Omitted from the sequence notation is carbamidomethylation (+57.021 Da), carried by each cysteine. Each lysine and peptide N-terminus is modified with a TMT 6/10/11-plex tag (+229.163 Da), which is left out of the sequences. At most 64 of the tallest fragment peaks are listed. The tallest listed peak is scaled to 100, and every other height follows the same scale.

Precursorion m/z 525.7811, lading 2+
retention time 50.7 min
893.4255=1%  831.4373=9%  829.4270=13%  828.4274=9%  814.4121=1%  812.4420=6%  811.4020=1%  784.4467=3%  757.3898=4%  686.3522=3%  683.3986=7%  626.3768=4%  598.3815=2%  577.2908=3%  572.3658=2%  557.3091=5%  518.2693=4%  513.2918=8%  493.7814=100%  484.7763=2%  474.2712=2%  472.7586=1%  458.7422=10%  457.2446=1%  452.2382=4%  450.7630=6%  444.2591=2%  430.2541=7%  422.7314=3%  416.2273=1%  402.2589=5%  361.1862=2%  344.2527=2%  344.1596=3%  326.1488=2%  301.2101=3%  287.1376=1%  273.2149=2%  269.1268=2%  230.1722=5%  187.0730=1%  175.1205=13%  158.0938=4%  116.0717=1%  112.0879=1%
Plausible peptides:
* AEM(+15.99)LGER (prob. 99%)
Monoisotopic mass: 1049.5378 Da
Explained intensity: 68%
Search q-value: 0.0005
From protein: Phosphoenolpyruvate carboxykinase (ATP) (pckA, B8FZX0)
Taxon: Desulfitobacterium hafniense
Residues the ladder does not order: G5-E6
Fragment ions:
893.4255=1%(n/a)  831.4373=9%(n/a)  829.4270=13%(n/a)  828.4274=9%(n/a)  814.4121=1%(n/a)  812.4420=6%(b_6-CH4SO)  811.4020=1%(n/a)  784.4467=3%(n/a)  757.3898=4%(n/a)  686.3522=3%(y_6-CH4SO)  683.3986=7%(b_5-CH4SO)  626.3768=4%(b_4-CH4SO)  598.3815=2%(n/a)  577.2908=3%(b_3)  572.3658=2%(n/a)  557.3091=5%(y_5-CH4SO)  518.2693=4%(n/a)  513.2918=8%(b_3-CH4SO)  493.7814=100%(prec-CH4SO 2+)  484.7763=2%(n/a)  474.2712=2%(y_4)  472.7586=1%(n/a)  458.7422=10%(n/a)  457.2446=1%(y_4-NH3)  452.2382=4%(n/a)  450.7630=6%(n/a)  444.2591=2%(n/a)  430.2541=7%(b_2)  422.7314=3%(n/a)  416.2273=1%(n/a)  402.2589=5%(a_2)  361.1862=2%(y_3)  344.2527=2%(n/a)  344.1596=3%(y_3-NH3)  326.1488=2%(n/a)  301.2101=3%(b_1)  287.1376=1%(y_2-NH3)  273.2149=2%(a_1)  269.1268=2%(n/a)  230.1722=5%(intact tag)  187.0730=1%(n/a)  175.1205=13%(y_1)  158.0938=4%(y_1-NH3)  116.0717=1%(n/a)  112.0879=1%(immonium R-NH3)

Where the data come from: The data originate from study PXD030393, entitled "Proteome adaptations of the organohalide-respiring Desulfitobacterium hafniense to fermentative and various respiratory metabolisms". The sample is from Desulfitobacterium hafniense DCB-2. Digestion enzyme: trypsin. Instrument: Orbitrap Fusion Lumos, HCD.